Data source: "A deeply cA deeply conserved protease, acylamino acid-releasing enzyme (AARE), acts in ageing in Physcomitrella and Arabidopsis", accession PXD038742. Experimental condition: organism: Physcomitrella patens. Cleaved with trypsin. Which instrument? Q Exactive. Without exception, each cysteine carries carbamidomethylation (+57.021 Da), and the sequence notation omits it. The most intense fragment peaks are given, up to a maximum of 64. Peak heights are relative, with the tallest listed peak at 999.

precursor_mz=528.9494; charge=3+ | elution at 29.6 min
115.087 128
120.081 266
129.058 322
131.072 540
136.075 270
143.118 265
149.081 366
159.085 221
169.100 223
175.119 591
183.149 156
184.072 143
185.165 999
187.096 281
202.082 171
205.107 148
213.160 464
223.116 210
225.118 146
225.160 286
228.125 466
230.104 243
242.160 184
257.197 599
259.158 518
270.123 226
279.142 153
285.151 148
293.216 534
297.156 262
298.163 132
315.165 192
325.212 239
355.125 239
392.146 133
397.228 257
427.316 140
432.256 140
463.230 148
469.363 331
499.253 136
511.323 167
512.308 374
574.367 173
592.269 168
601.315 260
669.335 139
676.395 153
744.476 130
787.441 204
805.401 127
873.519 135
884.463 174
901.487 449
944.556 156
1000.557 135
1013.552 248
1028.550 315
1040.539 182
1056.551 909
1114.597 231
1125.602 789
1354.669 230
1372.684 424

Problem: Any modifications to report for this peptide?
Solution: No modification to report.

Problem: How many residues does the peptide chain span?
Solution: Number of residues: 13.

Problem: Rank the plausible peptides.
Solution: LVEENVNNQLREK
Assignment confidence: 99%
Alternative assignments: none close

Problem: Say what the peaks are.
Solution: 185.165 = a2, 213.160 = b2, 432.256 = y3, 787.441 = y6, 884.463 = y7-NH3, 901.487 = y7, 1000.557 = y8, 1114.597 = y9, 1354.669 = y11-H2O, 1372.684 = y11

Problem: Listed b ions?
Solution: b2.

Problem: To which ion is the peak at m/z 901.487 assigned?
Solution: The peak at m/z 901.487 belongs to y7, i.e. the last 7 residues (NNQLREK), charge 1+.